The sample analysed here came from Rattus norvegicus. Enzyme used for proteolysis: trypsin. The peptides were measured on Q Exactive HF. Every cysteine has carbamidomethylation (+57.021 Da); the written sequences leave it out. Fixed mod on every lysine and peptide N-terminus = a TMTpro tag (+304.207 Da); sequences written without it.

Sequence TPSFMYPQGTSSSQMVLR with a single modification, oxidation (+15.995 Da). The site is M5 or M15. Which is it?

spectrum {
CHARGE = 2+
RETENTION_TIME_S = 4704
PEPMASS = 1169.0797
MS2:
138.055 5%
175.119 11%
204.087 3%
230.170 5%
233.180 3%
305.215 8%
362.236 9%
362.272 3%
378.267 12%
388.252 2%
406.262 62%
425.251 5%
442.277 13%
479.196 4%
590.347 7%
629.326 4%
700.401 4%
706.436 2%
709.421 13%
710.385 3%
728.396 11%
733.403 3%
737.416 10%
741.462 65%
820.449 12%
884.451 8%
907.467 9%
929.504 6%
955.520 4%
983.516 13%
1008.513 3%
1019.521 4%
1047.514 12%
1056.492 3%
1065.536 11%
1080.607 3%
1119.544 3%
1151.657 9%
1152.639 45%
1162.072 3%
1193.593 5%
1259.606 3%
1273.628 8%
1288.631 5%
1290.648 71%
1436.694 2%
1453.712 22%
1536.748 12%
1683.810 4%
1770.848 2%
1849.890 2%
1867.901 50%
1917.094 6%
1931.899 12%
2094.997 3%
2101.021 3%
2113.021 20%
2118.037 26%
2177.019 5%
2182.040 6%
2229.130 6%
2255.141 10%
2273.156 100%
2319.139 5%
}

On the basis of b6 at 1047.514, y12 at 1290.648 and y13 at 1453.712, the site that fits is M5, not M15. TPSFM[+15.9949]YPQGTSSSQMVLR, with M5 as the site.

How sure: 99%
Assignments: y12 (1290.65), b1 (406.26), y17-CH4SO (1867.90), y13 (1453.71), a4 (709.42), b6-CH4SO (983.52), y14-CH4SO (1536.75), b5-CH4SO (820.45), y17 (1931.90), a1 (378.27), b6 (1047.51), y10 (1065.54), y1 (175.12), b4 (737.42), y8 (907.47), y12-NH3 (1273.63), b5 (884.45), tag ion (305.22), b3 (590.35), y11 (1193.59), y15-CH4SO (1683.81), a6 (1019.52), internal-PSFM[+15.9949] (479.20), y9 (1008.51), y6 (733.40), y13-NH3 (1436.69), y16-CH4SO (1770.85)